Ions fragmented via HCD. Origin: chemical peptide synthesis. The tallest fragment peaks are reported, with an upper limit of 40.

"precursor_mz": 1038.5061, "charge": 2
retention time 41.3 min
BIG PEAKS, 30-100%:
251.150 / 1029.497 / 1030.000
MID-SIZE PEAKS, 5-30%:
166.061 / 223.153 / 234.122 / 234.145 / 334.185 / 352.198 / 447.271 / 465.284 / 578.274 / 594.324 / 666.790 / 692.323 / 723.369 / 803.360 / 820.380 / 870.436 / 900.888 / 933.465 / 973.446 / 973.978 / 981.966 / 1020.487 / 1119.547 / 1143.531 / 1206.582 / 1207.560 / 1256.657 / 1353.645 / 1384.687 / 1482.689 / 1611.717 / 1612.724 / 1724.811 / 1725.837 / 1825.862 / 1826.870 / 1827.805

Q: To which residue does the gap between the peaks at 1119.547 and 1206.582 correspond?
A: Delta = 87.035; match: serine (S) (residue mass 87.032).

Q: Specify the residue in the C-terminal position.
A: Lysine (K).

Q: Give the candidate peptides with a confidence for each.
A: IHTIEEFSWLQNTNESK (99%)

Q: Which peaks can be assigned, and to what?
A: 223.153 -> a2 | 234.145 -> y2 | 251.150 -> b2 | 334.185 -> b3-H2O | 352.198 -> b3 | 447.271 -> b4-H2O | 465.284 -> b4 | 578.274 -> y5 | 594.324 -> b5 | 692.323 -> y6 | 723.369 -> b6 | 803.360 -> y7-NH3 | 820.380 -> y7 | 870.436 -> b7 | 933.465 -> y8 | 973.446 -> y16-NH3++ | 981.966 -> y16++ | 1029.497 -> parent-H2O++ | 1030.000 -> parent-NH3++ | 1119.547 -> y9 | 1206.582 -> y10 | 1353.645 -> y11 | 1384.687 -> b11 | 1482.689 -> y12 | 1611.717 -> y13 | 1612.724 -> y13 13C | 1724.811 -> y14 | 1825.862 -> y15 | 1826.870 -> y15 13C

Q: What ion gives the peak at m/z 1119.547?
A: m/z 1119.547, ion y9, the last 9 residues (WLQNTNESK), charge 1+.